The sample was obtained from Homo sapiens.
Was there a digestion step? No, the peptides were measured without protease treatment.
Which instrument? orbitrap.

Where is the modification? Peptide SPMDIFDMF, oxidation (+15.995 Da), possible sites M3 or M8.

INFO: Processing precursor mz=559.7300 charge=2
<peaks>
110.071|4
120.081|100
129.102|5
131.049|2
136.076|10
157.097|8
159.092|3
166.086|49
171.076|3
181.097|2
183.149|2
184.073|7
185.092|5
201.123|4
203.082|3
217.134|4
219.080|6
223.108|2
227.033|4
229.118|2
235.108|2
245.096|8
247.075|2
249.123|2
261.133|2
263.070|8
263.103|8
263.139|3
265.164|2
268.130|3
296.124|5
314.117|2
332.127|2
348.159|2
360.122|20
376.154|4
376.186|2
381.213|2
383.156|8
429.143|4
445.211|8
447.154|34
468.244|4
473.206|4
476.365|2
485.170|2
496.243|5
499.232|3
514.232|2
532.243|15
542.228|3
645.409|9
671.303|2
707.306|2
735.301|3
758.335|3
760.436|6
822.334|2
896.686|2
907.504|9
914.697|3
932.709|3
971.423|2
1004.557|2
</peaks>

Site assignment: M3 (SPM[Oxidation]DIFDMF). On the basis of b3 at 332.127, b4 at 447.154 and b7 at 822.334, the site that fits is M3, not M8.

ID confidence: secure, 99%
What each peak is:
120.081,immonium F
157.097,a2
166.086,y1
185.092,b2
201.123,internal-DI-CO
219.080,internal-DM-CO
229.118,internal-DI
235.108,internal-FD-CO
245.096,internal-PM[Oxidation]
247.075,internal-DM
263.070,internal-M[Oxidation]D
263.103,internal-FD
268.130,b3-CH4SO
314.117,b3-H2O
332.127,b3
360.122,internal-PM[Oxidation]D
376.154,internal-M[Oxidation]DI
376.186,internal-DIF
383.156,b4-CH4SO
429.143,b4-H2O
447.154,b4
473.206,internal-PM[Oxidation]DI
496.243,b5-CH4SO
542.228,b5-H2O
707.306,b6
735.301,internal-PM[Oxidation]DIFD
758.335,b7-CH4SO
822.334,b7